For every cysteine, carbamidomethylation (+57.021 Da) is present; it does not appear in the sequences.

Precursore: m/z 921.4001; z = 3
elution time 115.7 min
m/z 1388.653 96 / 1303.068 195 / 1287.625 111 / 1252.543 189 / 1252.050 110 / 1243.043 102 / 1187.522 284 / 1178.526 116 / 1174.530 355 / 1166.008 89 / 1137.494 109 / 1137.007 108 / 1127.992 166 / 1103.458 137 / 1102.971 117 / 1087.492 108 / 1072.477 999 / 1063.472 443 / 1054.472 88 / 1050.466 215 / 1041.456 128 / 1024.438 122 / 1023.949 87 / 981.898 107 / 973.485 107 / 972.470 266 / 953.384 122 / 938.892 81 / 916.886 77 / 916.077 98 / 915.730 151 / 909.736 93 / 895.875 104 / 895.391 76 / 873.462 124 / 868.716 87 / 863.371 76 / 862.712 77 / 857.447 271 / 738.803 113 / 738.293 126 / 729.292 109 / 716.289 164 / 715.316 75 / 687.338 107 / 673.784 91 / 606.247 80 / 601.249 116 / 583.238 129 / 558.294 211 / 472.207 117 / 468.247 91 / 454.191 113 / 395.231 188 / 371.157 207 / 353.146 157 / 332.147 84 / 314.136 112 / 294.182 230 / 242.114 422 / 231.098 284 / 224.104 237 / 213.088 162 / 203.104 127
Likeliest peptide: GTTETEPGLAESYTISDDGLEYTFK and a calcium ion in place of two protons (+37.947 Da), position not fixed by the fragments
Estimated confidence: fairly confident, 90%
Measured neutral mass: 2761.178 Da
Peak identities:
y19++ 1072.477
y19-H2O++ 1063.472
b3-H2O 242.114
y10 1174.530
y21++ 1187.522
int TE 231.098
y7 857.447
y8 972.470
y2 294.182
y4 558.294
b4-H2O 371.157
y22++ iso1 1252.543
y3 395.231
y20-H2O++ 1127.992
int TE-H2O 213.088
parent-NH3+++ 915.730
int TT 203.104
b5-H2O 472.207
y21-H2O++ 1178.526
b6-H2O 601.249
int TTE-H2O 314.136
y11 1287.625
y22++ 1252.050
y20++ 1137.007
y9 1087.492
y5 687.338
y22-H2O++ 1243.043
y12 1388.653
y18++ 1023.949
y23+++ 868.716
int TTE 332.147
y16++ 938.892

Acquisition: enzyme=trypsin. Data were collected on Q Exactive.